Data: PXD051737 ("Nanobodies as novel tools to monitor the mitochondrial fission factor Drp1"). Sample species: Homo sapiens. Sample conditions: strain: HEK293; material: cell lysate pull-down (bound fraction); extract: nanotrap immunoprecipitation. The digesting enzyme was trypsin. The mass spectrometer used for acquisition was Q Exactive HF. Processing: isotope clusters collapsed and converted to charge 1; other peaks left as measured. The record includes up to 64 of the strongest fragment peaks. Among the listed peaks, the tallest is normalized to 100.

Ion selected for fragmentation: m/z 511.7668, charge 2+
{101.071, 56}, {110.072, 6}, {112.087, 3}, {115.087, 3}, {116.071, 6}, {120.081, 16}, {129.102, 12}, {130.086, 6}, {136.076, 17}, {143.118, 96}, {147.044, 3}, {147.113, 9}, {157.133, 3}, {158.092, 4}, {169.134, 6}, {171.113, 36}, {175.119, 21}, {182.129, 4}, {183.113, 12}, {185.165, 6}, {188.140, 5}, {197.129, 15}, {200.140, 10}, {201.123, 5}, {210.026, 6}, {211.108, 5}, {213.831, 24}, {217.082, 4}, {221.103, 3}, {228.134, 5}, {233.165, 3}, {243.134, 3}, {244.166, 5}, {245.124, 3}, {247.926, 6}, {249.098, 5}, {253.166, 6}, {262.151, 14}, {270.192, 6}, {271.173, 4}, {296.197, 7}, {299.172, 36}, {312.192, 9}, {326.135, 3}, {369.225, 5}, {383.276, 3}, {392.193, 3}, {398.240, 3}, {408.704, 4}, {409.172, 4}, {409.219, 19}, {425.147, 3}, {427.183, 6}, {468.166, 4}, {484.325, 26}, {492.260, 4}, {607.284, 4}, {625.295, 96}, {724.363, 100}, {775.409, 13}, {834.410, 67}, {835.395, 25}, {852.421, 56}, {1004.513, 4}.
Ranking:
1. GLQVDTFSR [almost certain, 99%]
Error: -0.2 ppm; Share of listed intensity explained: 71%; Bonds covered: 6 of 8; Source protein: Serpin A12 (SERPINA12, Q8IW75); Location: 286-294; Order not shown by the fragments: G1-L2, D5-T6
Peak assignments:
{101.071, 56} immonium Q, {110.072, 6} unassigned, {112.087, 3} immonium R-NH3, {115.087, 3} unassigned, {116.071, 6} unassigned, {120.081, 16} immonium F, {129.102, 12} unassigned, {130.086, 6} unassigned, {136.076, 17} unassigned, {143.118, 96} a2, {147.044, 3} unassigned, {147.113, 9} unassigned, {157.133, 3} unassigned, {158.092, 4} y1-NH3, {169.134, 6} unassigned, {171.113, 36} b2, {175.119, 21} y1, {182.129, 4} unassigned, {183.113, 12} unassigned, {185.165, 6} unassigned, {188.140, 5} unassigned, {197.129, 15} unassigned, {200.140, 10} internal QV-CO, {201.123, 5} unassigned, {210.026, 6} unassigned, {211.108, 5} unassigned, {213.831, 24} unassigned, {217.082, 4} internal DT, {221.103, 3} unassigned, {228.134, 5} internal QV, {233.165, 3} unassigned, {243.134, 3} unassigned, {244.166, 5} unassigned, {245.124, 3} y2-NH3, {247.926, 6} unassigned, {249.098, 5} unassigned, {253.166, 6} unassigned, {262.151, 14} y2, {270.192, 6} unassigned, {271.173, 4} unassigned, {296.197, 7} unassigned, {299.172, 36} b3, {312.192, 9} unassigned, {326.135, 3} unassigned, {369.225, 5} unassigned, {383.276, 3} unassigned, {392.193, 3} y3-NH3, {398.240, 3} b4, {408.704, 4} unassigned, {409.172, 4} unassigned, {409.219, 19} y3, {425.147, 3} unassigned, {427.183, 6} unassigned, {468.166, 4} unassigned, {484.325, 26} unassigned, {492.260, 4} y4-H2O, {607.284, 4} y5-H2O, {625.295, 96} y5, {724.363, 100} y6, {775.409, 13} unassigned, {834.410, 67} y7-H2O, {835.395, 25} y7-NH3, {852.421, 56} y7, {1004.513, 4} unassigned.